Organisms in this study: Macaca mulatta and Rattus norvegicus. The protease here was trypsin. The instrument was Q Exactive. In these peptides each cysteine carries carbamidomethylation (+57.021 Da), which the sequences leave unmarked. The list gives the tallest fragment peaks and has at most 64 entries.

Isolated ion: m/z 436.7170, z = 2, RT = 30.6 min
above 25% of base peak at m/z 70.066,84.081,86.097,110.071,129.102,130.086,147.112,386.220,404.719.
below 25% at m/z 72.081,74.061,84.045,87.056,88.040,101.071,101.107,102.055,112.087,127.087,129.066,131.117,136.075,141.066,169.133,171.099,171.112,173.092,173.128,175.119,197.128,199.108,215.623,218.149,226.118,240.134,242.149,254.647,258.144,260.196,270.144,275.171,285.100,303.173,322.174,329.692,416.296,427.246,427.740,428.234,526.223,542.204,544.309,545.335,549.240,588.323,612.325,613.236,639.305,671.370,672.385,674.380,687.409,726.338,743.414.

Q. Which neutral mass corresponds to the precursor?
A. From (m/z − 1.00728) × 2 we get 871.419 Da.

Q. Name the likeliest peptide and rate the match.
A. HM[Oxidation]QEALK (0.90)

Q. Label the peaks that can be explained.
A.
84.045,imm(E-H2O)
84.081,imm(K-NH3)
86.097,imm(L/I)
101.071,imm(Q)
101.107,imm(K)
102.055,imm(E)
110.071,imm(H)
129.102,y1-H2O
130.086,y1-NH3
147.112,y1
260.196,y2
285.100,b2
404.719,p-CH4SO++
542.204,b4
549.240,b5-CH4SO
613.236,b5
671.370,y6-CH4SO
726.338,b6

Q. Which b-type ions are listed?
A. b2, b4, b5 and b6.